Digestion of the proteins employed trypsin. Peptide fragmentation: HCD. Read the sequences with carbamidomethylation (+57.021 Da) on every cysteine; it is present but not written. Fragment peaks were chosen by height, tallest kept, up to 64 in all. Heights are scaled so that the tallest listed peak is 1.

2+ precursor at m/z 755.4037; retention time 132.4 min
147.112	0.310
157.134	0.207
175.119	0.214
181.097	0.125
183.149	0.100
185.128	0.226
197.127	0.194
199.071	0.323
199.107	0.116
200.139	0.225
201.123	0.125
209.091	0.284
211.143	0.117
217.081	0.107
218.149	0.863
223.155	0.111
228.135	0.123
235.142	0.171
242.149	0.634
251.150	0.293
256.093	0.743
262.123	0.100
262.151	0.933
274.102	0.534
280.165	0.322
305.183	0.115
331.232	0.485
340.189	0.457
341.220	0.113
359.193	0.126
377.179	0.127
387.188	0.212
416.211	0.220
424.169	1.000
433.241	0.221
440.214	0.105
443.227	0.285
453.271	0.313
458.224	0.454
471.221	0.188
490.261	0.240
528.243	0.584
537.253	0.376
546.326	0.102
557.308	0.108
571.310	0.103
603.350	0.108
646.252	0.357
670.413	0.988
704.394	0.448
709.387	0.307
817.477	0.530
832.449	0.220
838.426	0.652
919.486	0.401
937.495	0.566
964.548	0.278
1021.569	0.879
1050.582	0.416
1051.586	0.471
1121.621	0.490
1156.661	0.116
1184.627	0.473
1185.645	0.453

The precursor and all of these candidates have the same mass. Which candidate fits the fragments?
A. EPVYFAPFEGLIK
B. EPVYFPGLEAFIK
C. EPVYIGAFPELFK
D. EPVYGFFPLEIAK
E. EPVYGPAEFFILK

Chosen: D (EPVYGFFPLEIAK). A count of matched b and y ions gives 3 for A, 3 for B, 3 for C, 8 for D and 4 for E.

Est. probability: 0.99
Assigned peaks:
670.41: y6
1021.57: y9
218.15: y2
528.24: b5-H2O
817.48: y7
331.23: y3
1184.63: y10
340.19: internal-PLE
453.27: internal-PLEI
147.11: y1
209.09: b2-H2O
964.55: y8
200.14: y2-H2O
471.22: b4-H2O
201.12: y2-NH3
199.11: a2
Further peaks fit a co-eluting peptide: GALVFNPDGGGFDVSQTLLDSR, charge 3, m/z 755.71; its peaks: y1 175.12, b3 242.15, y2 262.15, y3 377.18, y4 490.26, y6 704.39, y7 832.45, y8 919.49